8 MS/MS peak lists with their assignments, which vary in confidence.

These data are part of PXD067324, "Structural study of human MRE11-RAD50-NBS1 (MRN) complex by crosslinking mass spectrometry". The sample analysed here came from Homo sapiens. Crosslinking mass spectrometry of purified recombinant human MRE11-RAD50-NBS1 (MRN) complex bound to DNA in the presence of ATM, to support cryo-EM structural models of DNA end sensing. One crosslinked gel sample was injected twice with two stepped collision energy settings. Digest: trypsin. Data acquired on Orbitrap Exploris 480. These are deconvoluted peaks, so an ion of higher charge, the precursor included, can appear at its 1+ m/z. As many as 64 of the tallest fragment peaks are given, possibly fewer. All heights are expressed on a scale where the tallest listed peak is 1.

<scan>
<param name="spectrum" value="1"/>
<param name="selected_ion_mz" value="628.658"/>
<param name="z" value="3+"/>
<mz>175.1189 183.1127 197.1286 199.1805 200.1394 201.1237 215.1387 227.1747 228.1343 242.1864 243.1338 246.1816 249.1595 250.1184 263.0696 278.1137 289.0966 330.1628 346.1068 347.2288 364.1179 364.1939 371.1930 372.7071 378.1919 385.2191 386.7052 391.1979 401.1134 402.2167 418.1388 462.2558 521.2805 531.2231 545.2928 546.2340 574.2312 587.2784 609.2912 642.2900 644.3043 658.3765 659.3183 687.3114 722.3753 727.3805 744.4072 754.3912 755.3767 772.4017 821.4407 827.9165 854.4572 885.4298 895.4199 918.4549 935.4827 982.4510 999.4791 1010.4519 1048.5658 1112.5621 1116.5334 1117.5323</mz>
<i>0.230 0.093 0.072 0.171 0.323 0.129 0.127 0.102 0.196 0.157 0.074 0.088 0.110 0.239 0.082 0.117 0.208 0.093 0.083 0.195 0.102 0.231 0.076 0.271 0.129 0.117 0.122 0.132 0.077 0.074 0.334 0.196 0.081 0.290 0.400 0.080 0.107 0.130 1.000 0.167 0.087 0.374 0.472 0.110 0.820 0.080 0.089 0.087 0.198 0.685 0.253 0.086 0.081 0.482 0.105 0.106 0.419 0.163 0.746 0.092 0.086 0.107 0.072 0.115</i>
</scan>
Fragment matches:
m/z 183.11: internal TV-H2O
m/z 199.18: internal LL-CO
m/z 200.14: internal LN-CO
m/z 201.12: internal TV
m/z 215.14: internal EL-CO
m/z 227.17: internal LL
m/z 228.13: internal LN
m/z 242.19: b2
m/z 243.13: internal EL
m/z 246.18: y2
m/z 250.12: internal NY-CO
m/z 263.07: internal M(+15.99)D
m/z 278.11: internal NY
m/z 289.10: internal C(+57.02)Q
m/z 330.16: b5++
m/z 346.11: internal M(+15.99)DT-H2O
m/z 347.23: y3
m/z 364.12: internal M(+15.99)DT
m/z 371.19: internal QEL
m/z 378.19: b6-NH3++
m/z 386.71: b6++
m/z 391.20: internal LNY
m/z 402.22: b3
m/z 418.14: internal C(+57.02)QE
m/z 462.26: y4
m/z 531.22: internal C(+57.02)QEL
m/z 545.29: y5-CH4SO
m/z 546.23: internal KC(+57.02)QE
m/z 609.29: y5
m/z 642.29: b5-NH3
m/z 658.38: y6-CH4SO
m/z 659.32: b5
m/z 722.38: y6
m/z 744.41: a6
m/z 754.39: b6-H2O
m/z 755.38: b6-NH3
m/z 772.40: b6
m/z 821.44: y7-CH4SO
m/z 935.48: y8-CH4SO
m/z 982.45: y8-NH3
m/z 999.48: y8
m/z 1048.57: y9-CH4SO
m/z 1112.56: y9
Shortlist:
  LKC(+57.02)QELLNYIM(+15.99)DTVK	high
PTMs: carbamidomethylation on C3 and oxidation on M11
Molecular formula: C82H138N20O26S2
Bonds covered: 10 of 14
Source protein: Serine-protein kinase ATM (ATM, Q13315)
Protein positions: 115-129

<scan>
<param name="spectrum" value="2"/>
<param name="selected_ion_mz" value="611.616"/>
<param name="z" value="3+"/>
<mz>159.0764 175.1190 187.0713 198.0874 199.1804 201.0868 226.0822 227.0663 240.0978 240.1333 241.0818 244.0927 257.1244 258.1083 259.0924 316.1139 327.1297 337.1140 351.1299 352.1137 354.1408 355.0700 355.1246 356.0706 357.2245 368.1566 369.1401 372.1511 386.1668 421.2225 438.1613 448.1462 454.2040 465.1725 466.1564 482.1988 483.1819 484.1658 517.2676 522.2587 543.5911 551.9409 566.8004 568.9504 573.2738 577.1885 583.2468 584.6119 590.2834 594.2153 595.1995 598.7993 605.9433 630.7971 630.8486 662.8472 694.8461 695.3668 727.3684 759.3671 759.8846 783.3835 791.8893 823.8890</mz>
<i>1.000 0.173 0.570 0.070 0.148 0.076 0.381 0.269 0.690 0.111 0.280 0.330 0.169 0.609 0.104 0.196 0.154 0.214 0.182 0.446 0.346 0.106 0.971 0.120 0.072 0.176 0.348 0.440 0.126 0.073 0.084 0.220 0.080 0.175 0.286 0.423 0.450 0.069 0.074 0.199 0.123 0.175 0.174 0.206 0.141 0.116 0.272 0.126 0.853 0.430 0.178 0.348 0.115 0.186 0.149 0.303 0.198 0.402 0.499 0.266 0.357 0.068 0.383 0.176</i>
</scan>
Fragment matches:
m/z 159.08: a2
m/z 175.12: y1
m/z 187.07: b2
m/z 316.11: b3
m/z 357.22: y3-CH4SO
m/z 421.22: y3
m/z 573.27: y13+++
m/z 590.28: prec-CH4SO+++
m/z 598.80: y9-CH4SO++
m/z 605.94: prec-NH3+++
m/z 630.80: y9++
m/z 662.85: y10-CH4SO++
m/z 694.85: y10++
m/z 727.37: y11-CH4SO++
m/z 759.37: y11++
m/z 791.89: y12-CH4SO++
m/z 823.89: y12++
Shortlist:
  DAEEKYREMM(+15.99)IVM(+15.99)R	low
  DAEEKYREM(+15.99)MIVM(+15.99)R	very low
  DAEEKYREM(+15.99)M(+15.99)IVMR	very low
Source protein: DNA repair protein RAD50 (RAD50, Q92878)
Protein positions: 1099-1112

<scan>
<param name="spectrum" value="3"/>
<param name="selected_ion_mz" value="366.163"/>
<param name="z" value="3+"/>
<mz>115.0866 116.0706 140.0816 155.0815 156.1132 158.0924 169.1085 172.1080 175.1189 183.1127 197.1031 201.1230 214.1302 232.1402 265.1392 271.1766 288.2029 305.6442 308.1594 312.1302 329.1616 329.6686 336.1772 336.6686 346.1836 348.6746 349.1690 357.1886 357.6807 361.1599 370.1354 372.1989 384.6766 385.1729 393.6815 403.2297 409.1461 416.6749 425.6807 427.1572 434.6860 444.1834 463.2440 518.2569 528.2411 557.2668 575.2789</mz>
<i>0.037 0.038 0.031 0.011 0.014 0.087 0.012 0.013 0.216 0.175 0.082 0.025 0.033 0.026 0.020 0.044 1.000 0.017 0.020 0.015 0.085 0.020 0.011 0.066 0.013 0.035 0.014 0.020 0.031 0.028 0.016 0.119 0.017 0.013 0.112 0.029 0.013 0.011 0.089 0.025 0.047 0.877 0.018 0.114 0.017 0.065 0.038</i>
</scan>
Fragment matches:
m/z 158.09: y1-NH3
m/z 175.12: y1
m/z 201.12: a2
m/z 305.64: y4++
m/z 361.16: y5-H2O++
m/z 425.68: y6-H2O++
m/z 434.69: y6++
m/z 463.24: y3
Shortlist:
  EVEEM(+15.99)C(+57.02)KR	fairly high
PTMs: oxidation on M5 and carbamidomethylation on C6
Molecular formula: C42H73N13O17S2
Bonds covered: 4 of 7
Source protein: Serine-protein kinase ATM (ATM, Q13315)
Protein positions: 2154-2161

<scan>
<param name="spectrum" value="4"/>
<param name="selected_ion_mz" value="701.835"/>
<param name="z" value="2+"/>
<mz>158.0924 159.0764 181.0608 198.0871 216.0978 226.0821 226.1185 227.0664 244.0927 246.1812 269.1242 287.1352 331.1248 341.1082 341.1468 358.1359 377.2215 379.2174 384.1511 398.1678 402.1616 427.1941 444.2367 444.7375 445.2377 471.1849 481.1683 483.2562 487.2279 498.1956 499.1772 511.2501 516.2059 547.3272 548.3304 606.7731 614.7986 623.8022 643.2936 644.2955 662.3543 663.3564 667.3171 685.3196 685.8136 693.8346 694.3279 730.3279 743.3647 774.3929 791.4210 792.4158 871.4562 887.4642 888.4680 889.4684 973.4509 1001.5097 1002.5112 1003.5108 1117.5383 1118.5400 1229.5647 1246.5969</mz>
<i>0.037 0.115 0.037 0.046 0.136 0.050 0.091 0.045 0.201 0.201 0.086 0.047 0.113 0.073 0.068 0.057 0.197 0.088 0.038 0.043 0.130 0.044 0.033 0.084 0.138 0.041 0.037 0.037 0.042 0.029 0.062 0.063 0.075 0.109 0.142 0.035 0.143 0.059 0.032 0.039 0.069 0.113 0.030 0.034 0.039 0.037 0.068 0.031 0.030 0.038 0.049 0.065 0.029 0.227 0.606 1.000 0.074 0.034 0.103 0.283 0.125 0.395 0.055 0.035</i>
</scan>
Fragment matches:
m/z 159.08: b2
m/z 246.18: y2
m/z 269.12: b3-H2O
m/z 287.14: b3
m/z 331.12: internal SQD
m/z 341.15: internal PQD
m/z 358.14: internal QDN
m/z 377.22: y3
m/z 384.15: b4-H2O
m/z 398.17: internal PQDG
m/z 402.16: b4
m/z 444.24: y8++
m/z 498.20: b5-H2O
m/z 499.18: b5-NH3
m/z 511.25: internal PQDGI
m/z 516.21: b5
m/z 547.33: y5
m/z 662.35: y6
m/z 887.46: y8
m/z 1001.51: y9
Shortlist:
  ASQDNPQDGIMVK	high
PTMs: none
Molecular formula: C57H95N17O22S
Bonds covered: 8 of 12
Source protein: Serine-protein kinase ATM (ATM, Q13315)
Protein positions: 1634-1646

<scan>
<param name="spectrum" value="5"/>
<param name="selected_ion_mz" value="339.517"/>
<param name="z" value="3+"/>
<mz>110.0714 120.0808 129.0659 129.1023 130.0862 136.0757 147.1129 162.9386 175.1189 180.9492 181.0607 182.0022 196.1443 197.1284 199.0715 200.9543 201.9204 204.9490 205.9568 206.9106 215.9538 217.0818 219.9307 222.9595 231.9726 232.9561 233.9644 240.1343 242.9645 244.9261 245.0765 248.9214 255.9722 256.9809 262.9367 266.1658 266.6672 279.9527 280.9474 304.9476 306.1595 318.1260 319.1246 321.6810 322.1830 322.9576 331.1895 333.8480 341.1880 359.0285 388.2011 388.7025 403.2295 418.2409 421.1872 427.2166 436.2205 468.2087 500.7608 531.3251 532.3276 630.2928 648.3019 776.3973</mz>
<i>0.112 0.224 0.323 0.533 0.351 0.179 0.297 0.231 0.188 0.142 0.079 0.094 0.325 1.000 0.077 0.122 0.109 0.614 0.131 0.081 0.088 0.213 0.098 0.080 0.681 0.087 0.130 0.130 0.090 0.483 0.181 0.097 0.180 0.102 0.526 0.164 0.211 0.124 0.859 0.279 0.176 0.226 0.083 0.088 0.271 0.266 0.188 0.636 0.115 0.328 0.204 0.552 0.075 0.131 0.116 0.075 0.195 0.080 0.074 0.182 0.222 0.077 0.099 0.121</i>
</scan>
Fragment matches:
m/z 129.10: y1-H2O
m/z 130.09: y1-NH3
m/z 147.11: y1
m/z 266.17: y4++
m/z 321.68: y5-H2O++
m/z 388.20: y6++
m/z 418.24: y3
m/z 468.21: b4-H2O
m/z 531.33: y4
Shortlist:
  QIDEIRDK	fairly high
PTMs: none
Molecular formula: C42H73N13O16
Bonds covered: 4 of 7
Source protein: DNA repair protein RAD50 (RAD50, Q92878)
Protein positions: 428-435

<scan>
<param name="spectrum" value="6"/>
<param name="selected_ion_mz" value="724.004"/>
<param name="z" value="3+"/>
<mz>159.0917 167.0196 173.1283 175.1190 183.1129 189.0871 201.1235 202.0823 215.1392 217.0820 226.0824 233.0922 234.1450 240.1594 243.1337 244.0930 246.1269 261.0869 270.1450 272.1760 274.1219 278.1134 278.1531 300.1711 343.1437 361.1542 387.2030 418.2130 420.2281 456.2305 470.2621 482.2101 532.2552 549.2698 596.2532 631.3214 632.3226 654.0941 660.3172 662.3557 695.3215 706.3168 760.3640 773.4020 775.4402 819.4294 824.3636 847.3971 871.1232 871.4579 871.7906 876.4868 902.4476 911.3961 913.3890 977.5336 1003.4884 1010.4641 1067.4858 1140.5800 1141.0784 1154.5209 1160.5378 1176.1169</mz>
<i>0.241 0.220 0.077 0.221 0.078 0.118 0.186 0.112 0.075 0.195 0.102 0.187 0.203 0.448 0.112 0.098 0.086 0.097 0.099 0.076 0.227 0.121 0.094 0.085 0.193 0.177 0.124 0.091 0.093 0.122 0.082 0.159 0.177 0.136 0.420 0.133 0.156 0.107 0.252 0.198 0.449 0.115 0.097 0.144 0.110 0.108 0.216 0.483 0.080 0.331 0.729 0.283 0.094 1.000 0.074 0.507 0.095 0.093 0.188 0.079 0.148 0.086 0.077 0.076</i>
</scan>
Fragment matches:
m/z 159.09: imm. W
m/z 233.09: y4-NH3++
m/z 246.13: a2
m/z 274.12: b2
m/z 278.15: y2
m/z 343.14: b3-H2O
m/z 361.15: b3
m/z 387.20: internal SLW
m/z 418.21: y4-CH4SO
m/z 456.23: b4-H2O
m/z 482.21: y4
m/z 532.26: y5-CH4SO
m/z 596.25: y5
m/z 631.32: y6-CH4SO
m/z 632.32: a5
m/z 660.32: b5
m/z 695.32: y6
m/z 760.36: y7-CH4SO
m/z 773.40: b6
m/z 824.36: y7
m/z 847.40: y8-CH4SO
m/z 902.45: b7
m/z 911.40: y8
m/z 1003.49: y10-CH4SO
m/z 1010.46: y9
m/z 1067.49: y10
m/z 1154.52: y11
m/z 1160.54: b10
Shortlist:
  LC(+57.02)SLWLENSGVSEVNGM(+15.99)MK	fairly high
  LC(+57.02)SLWLENSGVSEVNGMM(+15.99)K	very low
PTMs: carbamidomethylation on C2 and oxidation on M17
Molecular formula: C91H148N24O31S3
Bonds covered: 14 of 18
Source protein: Serine-protein kinase ATM (ATM, Q13315)
Protein positions: 2487-2505

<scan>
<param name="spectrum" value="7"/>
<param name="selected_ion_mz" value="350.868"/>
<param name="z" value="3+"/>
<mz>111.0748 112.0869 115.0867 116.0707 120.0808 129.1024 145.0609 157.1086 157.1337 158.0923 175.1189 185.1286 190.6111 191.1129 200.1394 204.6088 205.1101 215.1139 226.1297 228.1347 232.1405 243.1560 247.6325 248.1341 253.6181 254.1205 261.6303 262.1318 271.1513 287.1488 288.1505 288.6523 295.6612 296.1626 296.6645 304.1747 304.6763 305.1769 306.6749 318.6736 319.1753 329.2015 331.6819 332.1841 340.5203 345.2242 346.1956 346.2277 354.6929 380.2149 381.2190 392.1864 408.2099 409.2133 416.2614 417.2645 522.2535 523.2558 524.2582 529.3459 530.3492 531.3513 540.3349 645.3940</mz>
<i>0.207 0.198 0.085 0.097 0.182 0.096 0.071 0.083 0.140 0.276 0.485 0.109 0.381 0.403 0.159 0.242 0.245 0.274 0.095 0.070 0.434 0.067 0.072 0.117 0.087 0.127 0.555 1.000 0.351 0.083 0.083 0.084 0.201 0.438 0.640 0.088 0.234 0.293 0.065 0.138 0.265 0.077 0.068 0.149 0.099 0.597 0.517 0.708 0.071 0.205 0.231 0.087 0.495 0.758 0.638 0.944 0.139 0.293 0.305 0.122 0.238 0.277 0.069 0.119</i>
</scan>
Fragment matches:
m/z 112.09: imm. R-NH3
m/z 157.11: y1-H2O
m/z 158.09: y1-NH3
m/z 175.12: y1
m/z 204.61: b3++
m/z 215.11: y2-NH3
m/z 232.14: y2
m/z 243.16: a2
m/z 261.63: b4++
m/z 271.15: b2
m/z 345.22: y3
m/z 380.21: a3
m/z 408.21: b3
m/z 416.26: y4
m/z 522.25: b4
m/z 529.35: y5
Shortlist:
  RNHNLALGR	high
PTMs: none
Molecular formula: C43H75N19O12
Bonds covered: 7 of 8
Source protein: DNA repair protein RAD50 (RAD50, Q92878)
Protein positions: 1069-1077

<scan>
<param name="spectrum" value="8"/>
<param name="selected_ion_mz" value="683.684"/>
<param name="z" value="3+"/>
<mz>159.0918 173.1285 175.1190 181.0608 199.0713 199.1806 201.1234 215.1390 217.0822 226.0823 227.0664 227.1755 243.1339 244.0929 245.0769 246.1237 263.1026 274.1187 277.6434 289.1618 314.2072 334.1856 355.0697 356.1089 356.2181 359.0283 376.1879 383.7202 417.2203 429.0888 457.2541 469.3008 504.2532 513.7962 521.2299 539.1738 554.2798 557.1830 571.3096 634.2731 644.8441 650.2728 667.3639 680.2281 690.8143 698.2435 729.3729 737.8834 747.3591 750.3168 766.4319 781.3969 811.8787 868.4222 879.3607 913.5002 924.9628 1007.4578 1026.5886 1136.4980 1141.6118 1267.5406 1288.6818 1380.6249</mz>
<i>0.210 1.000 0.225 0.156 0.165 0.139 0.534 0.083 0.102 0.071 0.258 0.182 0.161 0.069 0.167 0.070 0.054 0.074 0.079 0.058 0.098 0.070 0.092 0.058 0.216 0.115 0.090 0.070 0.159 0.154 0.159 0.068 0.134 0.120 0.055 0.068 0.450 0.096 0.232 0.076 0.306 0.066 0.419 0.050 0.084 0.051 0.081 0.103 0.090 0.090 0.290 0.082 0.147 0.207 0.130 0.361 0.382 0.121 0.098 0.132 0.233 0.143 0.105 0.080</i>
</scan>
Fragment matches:
m/z 173.13: a2
m/z 175.12: y1
m/z 201.12: b2
m/z 314.21: b3
m/z 356.22: internal ILE
m/z 469.30: internal ILEI
m/z 504.25: y4
m/z 634.27: y10++
m/z 690.81: y11++
m/z 747.36: y12++
m/z 750.32: y6
m/z 811.88: y13++
m/z 868.42: y14++
m/z 879.36: y7
m/z 924.96: y15++
m/z 1007.46: y8
m/z 1136.50: y9
m/z 1267.54: y10
m/z 1380.62: y11
Shortlist:
  TVILEILMEKEMDNSQR	high
PTMs: none
Molecular formula: C86H149N23O30S2
Bonds covered: 12 of 16
Source protein: Serine-protein kinase ATM (ATM, Q13315)
Protein positions: 2228-2244